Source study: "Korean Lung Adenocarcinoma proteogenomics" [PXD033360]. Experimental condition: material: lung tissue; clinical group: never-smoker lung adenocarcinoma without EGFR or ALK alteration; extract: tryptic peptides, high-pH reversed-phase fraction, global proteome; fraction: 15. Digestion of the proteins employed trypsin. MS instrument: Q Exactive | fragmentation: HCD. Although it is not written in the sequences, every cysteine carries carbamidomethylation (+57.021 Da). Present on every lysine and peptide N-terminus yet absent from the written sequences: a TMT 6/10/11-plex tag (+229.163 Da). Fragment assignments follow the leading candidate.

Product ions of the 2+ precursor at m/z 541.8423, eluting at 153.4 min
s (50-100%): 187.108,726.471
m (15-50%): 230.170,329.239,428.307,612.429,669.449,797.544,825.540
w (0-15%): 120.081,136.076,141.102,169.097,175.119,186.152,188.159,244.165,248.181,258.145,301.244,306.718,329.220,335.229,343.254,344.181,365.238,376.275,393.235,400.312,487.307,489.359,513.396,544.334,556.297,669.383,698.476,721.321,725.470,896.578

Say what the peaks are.
ion	m/z
y2-H2O	169.10
y2	187.11
intact tag	230.17
y3	258.15
a1	301.24
b1	329.24
a2	400.31
b2	428.31
a3	513.40
b4	612.43
b5	669.45
a6	698.48
b6	726.47
a7	797.54
b7	825.54
b8	896.58

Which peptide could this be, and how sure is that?
VVLAGGVAPA
Estimated confidence: 0.99

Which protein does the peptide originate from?
Fermitin family homolog 3 (FERMT3, Q86UX7), residues 167 to 176.

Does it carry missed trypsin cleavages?
Missed cleavages: none.